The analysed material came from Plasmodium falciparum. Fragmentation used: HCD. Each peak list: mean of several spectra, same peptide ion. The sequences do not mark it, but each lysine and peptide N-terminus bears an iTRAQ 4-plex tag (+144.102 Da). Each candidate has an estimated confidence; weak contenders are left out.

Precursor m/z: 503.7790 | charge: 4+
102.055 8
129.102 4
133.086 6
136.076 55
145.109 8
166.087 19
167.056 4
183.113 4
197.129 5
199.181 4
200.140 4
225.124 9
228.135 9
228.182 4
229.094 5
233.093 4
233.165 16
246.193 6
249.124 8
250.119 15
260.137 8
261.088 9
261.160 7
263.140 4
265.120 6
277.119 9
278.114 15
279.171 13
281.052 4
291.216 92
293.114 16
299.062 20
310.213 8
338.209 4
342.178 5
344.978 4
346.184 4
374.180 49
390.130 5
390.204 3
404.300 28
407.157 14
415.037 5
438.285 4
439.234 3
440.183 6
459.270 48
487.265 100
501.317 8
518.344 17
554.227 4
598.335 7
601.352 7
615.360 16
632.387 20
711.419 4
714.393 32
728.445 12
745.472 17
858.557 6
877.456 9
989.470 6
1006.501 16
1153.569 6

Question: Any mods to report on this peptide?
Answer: No, none to report.

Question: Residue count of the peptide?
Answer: A total of 14 residues.

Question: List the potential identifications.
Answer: {"DNLINYEFILDNLK": "99%"}

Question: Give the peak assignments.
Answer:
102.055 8 imm(E)
129.102 4 n/a
133.086 6 n/a
136.076 55 imm(Y)
145.109 8 intact tag
166.087 19 n/a
167.056 4 n/a
183.113 4 n/a
197.129 5 n/a
199.181 4 n/a
200.140 4 int. NL-CO
225.124 9 n/a
228.135 9 int. NL
228.182 4 n/a
229.094 5 n/a
233.093 4 n/a
233.165 16 int. FI-CO
246.193 6 n/a
249.124 8 int. EF-CO
250.119 15 int. NY-CO
260.137 8 b1
261.088 9 n/a
261.160 7 int. FI
263.140 4 n/a
265.120 6 int. YE-CO
277.119 9 int. EF
278.114 15 int. NY
279.171 13 n/a
281.052 4 n/a
291.216 92 y1
293.114 16 int. YE
299.062 20 n/a
310.213 8 n/a
338.209 4 n/a
342.178 5 n/a
344.978 4 n/a
346.184 4 a2
374.180 49 b2
390.130 5 n/a
390.204 3 int. EFI
404.300 28 y2
407.157 14 int. NYE
415.037 5 n/a
438.285 4 n/a
439.234 3 n/a
440.183 6 int. YEF
459.270 48 a3
487.265 100 b3
501.317 8 y3-NH3
518.344 17 y3
554.227 4 int. NYEF
598.335 7 n/a
601.352 7 n/a
615.360 16 y4-H2O
632.387 20 n/a
711.419 4 n/a
714.393 32 b5
728.445 12 y5-H2O
745.472 17 n/a
858.557 6 n/a
877.456 9 b6
989.470 6 b7-NH3
1006.501 16 b7
1153.569 6 b8

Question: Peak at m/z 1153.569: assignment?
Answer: The peak at m/z 1153.569 is assigned to b8, which represents the first 8 residues (DNLINYEF), charge 1+.

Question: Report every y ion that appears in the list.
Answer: y1, y2 and y3.

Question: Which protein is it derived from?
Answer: Merozoite surface protein 9 (MSP9, Q8I5D2), residues 366 to 379.

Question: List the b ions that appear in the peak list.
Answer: b1, b2, b3, b5, b6, b7 and b8.